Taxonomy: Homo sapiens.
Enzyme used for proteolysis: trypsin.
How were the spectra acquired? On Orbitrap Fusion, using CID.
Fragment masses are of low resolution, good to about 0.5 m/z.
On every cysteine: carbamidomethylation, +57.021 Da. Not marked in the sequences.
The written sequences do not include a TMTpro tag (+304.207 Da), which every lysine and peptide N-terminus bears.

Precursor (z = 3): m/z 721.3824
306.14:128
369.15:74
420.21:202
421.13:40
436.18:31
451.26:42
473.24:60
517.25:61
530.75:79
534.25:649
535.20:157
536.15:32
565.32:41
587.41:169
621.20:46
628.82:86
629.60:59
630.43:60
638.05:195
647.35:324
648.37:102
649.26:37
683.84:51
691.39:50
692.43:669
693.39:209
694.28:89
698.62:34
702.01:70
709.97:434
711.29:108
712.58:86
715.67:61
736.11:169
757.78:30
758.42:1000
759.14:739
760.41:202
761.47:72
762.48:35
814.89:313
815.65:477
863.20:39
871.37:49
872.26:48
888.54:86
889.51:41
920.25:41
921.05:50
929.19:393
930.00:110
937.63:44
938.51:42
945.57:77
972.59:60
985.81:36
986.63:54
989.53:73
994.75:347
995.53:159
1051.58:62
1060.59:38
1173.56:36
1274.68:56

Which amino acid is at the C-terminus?
Arginine (R).

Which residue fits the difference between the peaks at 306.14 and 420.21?
A difference of 114.07 is observed; it matches asparagine (N), residue mass 114.04.

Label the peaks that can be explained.
306.14,y(2)+
420.21,y(3)+
421.13,y(3)+ iso1
436.18,b(1)+
517.25,y(4)-NH3+
530.75,b(8)++
534.25,y(4)+
535.20,y(4)+ iso1
587.41,b(9)++
621.20,b(3)+
628.82,b(10)-H2O++
638.05,b(10)++
647.35,y(5)+
648.37,y(5)+ iso1
692.43,b(4)+
693.39,b(4)+ iso1
702.01,b(11)++
736.11,y(13)++
758.42,b(12)++
760.41,y(6)+
814.89,b(13)++
888.54,y(7)+
889.51,y(7)+ iso1
929.19,b(15)++
945.57,b(7)+
989.53,y(8)+
994.75,b(16)++
1060.59,b(8)+
1173.56,b(9)+
1274.68,b(10)+

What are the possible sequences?
MNAAPGVDLTQLLNNMR, very high